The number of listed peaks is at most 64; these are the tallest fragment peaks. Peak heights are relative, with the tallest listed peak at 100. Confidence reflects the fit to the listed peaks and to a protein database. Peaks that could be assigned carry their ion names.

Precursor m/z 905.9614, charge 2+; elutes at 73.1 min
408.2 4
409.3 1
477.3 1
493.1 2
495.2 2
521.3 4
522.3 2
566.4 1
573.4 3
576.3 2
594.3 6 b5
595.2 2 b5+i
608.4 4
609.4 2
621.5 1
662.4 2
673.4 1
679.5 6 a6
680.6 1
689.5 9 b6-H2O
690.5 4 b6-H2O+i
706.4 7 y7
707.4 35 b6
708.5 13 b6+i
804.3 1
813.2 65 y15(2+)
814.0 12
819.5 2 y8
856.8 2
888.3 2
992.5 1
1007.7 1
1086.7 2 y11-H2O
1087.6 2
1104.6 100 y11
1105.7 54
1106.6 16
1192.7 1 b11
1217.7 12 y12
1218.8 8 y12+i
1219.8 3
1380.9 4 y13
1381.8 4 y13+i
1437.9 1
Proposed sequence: VSPFYIPTSISNMAAGR - 99%
Mods: none
Calculated monoisotopic mass: 1809.9084 Da
Mass error: -0.1 ppm
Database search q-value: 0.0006
Protein: 3-oxoacyl-[acyl-carrier-protein] synthase 2 (SAMN02745229_03178, A0A1M6BL05)
Location: 146-162
Measured neutral mass: 1809.908 Da
Residues whose order the peaks leave open: V1-S2, P3-F4, P7-S9, N12-R17

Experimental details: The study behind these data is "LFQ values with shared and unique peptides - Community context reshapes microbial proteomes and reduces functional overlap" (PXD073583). Protein cleavage by trypsin. Fragmentation = CID. Fragment m/z values are accurate only to about 0.5.